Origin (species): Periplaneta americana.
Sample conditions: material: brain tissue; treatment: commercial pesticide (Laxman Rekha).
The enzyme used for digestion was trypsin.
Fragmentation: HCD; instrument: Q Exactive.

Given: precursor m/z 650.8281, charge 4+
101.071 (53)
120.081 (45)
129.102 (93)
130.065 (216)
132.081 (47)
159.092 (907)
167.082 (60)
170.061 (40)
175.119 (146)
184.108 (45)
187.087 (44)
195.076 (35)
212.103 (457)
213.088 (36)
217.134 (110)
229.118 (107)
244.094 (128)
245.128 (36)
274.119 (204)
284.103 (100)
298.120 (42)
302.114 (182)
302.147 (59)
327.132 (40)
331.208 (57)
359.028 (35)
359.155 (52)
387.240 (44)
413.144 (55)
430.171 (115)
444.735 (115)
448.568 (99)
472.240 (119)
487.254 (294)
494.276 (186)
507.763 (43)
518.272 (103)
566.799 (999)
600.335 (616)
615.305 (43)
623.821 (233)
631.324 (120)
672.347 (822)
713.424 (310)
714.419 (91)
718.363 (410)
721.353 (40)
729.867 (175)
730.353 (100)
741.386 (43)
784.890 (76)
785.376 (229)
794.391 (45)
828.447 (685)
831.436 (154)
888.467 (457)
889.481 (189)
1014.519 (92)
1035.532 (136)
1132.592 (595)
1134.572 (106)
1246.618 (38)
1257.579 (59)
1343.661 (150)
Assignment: KN(+0.98)GSVLIDWQDPNPFGISHYGVR [95%]
Formula: C118H174N32O35 | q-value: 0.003 | Source protein: Farnesoic acid O-methyl transferase (FAMeT, A0A1L7NT19) | Protein positions: 53-75 | Organism: Periplaneta americana | Precursor neutral mass: 2599.283 Da | Stretches of unproven order: K1-V5, G21-V22
Explained peaks:
m/z 566.799: y10++
m/z 159.092: imm(W)
m/z 672.347: y12++
m/z 828.447: b8
m/z 600.335: b6
m/z 1132.592: y10
m/z 212.103: internal-PN
m/z 888.467: y8
m/z 718.363: y6
m/z 713.424: b7
m/z 487.254: b5
m/z 623.821: y11++
m/z 785.376: y14-NH3++
m/z 274.119: internal-DW-CO
m/z 494.276: y4
m/z 302.114: internal-DW
m/z 729.867: y13++
m/z 831.436: y7
m/z 1343.661: y12
m/z 175.119: y1
m/z 1035.532: y9
m/z 244.094: internal-QD
m/z 631.324: y5
m/z 430.171: internal-DWQ
m/z 444.735: y8++
m/z 217.134: internal-PF-CO
m/z 229.118: internal-ID
m/z 518.272: y9++
m/z 448.568: y12+++
m/z 1014.519: b9
m/z 784.890: y14-H2O++
m/z 302.147: internal-PFG
m/z 331.208: y3
m/z 101.071: imm(Q)
m/z 359.155: internal-N(+0.98)GSV
m/z 184.108: internal-PN-CO
m/z 120.081: imm(F)
m/z 615.305: y11-NH3++
m/z 507.763: b9++
m/z 327.132: internal-DPN
m/z 721.353: y13-NH3++
m/z 1246.618: y11
m/z 245.128: internal-PF
m/z 213.088: internal-DP